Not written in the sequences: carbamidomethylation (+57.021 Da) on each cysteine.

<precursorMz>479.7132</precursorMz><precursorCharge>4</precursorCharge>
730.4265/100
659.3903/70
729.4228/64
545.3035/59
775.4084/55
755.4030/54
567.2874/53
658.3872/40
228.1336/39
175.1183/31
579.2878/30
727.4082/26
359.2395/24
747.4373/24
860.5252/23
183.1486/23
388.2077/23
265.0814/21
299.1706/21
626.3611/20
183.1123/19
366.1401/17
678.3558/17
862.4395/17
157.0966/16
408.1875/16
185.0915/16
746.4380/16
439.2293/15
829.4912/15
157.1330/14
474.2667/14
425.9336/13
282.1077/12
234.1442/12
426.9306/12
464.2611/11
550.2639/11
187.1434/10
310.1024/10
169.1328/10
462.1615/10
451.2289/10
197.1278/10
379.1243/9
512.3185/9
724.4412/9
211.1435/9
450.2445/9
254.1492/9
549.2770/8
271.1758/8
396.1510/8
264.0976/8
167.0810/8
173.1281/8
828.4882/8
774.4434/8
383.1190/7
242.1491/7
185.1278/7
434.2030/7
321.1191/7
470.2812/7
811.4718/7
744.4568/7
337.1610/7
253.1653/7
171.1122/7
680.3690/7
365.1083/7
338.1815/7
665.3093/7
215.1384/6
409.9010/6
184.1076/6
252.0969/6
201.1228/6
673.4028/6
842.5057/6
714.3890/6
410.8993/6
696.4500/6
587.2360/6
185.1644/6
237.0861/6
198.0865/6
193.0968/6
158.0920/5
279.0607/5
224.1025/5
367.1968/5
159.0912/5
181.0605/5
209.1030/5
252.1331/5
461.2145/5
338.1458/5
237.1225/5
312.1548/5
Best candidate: AHQLVMEGYNWCHDR
Match probability: 0.90
PTMs: only the fixed ones; Monoisotopic mass: 1914.8254 Da; Precursor mass error: -0.9 ppm; Bonds covered: 5 of 14; Stretches of unproven order: A1-H2, V5-W11, C12-D14
Labelled peaks: {"y1-NH3+": 158.09, "Imm-W": 159.09, "y1+": 175.12, "b2+": 209.10, "b3+": 337.16, "b4+": 450.24, "y4+": 587.24, "b11++": 665.31}

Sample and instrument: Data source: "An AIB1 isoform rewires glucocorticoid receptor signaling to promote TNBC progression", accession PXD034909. Sample from Homo sapiens. The protein sample was treated with trypsin for digestion. Measured on Orbitrap Fusion Lumos (HCD).